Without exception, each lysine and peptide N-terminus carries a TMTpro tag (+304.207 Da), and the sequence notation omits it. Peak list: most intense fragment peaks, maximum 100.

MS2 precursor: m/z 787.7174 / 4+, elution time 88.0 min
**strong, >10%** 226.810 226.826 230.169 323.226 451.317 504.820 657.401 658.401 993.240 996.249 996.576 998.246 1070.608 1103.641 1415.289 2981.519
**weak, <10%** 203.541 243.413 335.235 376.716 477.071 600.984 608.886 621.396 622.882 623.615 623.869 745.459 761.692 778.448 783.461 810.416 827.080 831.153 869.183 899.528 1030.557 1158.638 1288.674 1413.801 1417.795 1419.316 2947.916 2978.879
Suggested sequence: KGVDVHALKEQMLELLQQR (prob. 0.90)
Cleavages seen: 7 of 18 | Measured neutral mass: 3146.840 Da
Annotated peaks: 504.820 b4^2, 622.882 b6^2, 657.401 y5, 658.401 b7^2, 783.461 precursor-NH3^4, 831.153 b14^3, 899.528 y7, 1030.557 y8, 1070.608 y15^2, 1158.638 y9

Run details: Protease for the digest: trypsin. Mass spectrometer: Orbitrap Fusion Lumos.